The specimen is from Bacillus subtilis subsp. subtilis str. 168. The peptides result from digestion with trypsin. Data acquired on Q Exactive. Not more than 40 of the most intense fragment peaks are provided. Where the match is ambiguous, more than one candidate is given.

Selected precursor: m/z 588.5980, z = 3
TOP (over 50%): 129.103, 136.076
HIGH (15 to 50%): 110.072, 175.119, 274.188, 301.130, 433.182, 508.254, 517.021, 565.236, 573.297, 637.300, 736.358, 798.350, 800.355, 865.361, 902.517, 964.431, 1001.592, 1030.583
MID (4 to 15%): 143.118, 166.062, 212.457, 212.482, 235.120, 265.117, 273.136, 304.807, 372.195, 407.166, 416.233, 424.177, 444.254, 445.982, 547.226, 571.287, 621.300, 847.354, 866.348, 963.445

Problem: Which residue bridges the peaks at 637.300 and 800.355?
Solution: Gap of 163.055 observed, consistent with residue mass 163.063 for tyrosine (Y).

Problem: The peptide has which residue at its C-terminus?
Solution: Arginine, written R.

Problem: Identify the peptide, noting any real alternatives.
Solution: YHPHGDSAVYESM(+15.99)VR
Confidence: 0.99
Competing matches: none found

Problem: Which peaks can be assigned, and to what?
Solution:
y1 175.119
y2 274.188
y4 508.254
y5 637.300
y6 800.355
b2 301.130
b8 865.361
b8^2 433.182
b9 964.431
y4-CH4SO 444.254
y5-CH4SO 573.297
y6-CH4SO 736.358
b8-H2O 847.354
b8-H2O^2 424.177
a2 273.136
internal HP 235.120
internal PHGD 407.166
internal PHGDSA 565.236
immonium H 110.072
immonium Y 136.076

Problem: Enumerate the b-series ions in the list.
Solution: b2, b8 and b9.

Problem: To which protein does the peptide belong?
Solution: DNA gyrase subunit A (gyrA, P05653), residues 78 to 92.

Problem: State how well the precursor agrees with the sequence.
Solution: Computed m/z 588.5984, giving -0.7 ppm error.